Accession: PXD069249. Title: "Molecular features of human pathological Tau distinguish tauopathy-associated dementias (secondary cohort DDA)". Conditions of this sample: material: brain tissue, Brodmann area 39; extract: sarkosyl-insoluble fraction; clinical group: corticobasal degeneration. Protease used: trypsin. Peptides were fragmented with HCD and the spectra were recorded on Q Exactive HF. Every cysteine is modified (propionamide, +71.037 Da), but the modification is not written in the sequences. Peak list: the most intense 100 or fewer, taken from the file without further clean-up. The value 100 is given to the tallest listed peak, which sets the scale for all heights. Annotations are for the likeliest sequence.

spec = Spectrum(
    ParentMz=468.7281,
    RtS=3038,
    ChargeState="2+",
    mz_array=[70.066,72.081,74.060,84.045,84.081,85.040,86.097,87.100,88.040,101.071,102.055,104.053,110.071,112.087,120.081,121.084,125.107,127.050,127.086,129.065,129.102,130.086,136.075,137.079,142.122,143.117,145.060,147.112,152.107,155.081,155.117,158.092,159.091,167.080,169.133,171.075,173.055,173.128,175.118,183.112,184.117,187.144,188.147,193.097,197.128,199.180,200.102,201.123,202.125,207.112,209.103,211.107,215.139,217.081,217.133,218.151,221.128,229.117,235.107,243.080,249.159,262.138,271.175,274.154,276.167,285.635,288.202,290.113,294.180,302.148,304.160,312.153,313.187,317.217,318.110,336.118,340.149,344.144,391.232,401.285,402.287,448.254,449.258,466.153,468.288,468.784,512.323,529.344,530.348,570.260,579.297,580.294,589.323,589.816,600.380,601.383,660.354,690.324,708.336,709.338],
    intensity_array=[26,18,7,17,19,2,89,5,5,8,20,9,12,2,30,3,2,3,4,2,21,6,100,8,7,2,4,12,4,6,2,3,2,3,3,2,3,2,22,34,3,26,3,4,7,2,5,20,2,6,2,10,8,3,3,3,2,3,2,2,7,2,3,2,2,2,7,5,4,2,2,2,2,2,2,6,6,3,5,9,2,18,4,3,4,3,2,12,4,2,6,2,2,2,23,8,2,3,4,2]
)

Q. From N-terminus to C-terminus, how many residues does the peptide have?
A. 8 residues long.

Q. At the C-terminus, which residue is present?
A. Lysine, written K.

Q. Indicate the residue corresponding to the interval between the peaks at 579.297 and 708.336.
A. The observed gap, 129.039, agrees with the residue mass of glutamate (E), 129.043.

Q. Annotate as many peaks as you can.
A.
y1 147.112
y2 294.180
y3 391.232
y4 448.254
y5 579.297
y6 708.336
b2 229.117
y1-H2O 129.102
y1-NH3 130.086
y2-H2O 276.167
y6-H2O 690.324
b2-H2O 211.107
b3-H2O 340.149
a1 102.055
a2 201.123
internal GPF 302.148
internal EMG 318.110
imm. P 70.066
imm. V 72.081
imm. E-H2O 84.045
imm. K-NH3 84.081
imm. M 104.053
imm. F 120.081
imm. F isotope 121.084
a2 isotope 202.125
y4 isotope 449.258
y6 isotope 709.338

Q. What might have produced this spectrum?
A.
- EVEMGPFK (confidence 0.99)
Another precursor seems to contribute: DGYAQILR, charge 2, m/z 468.25; its peaks: b2 173.055, y1 175.118, y2 288.202, b3 336.118, y3 401.285, y4 529.344, y5 600.380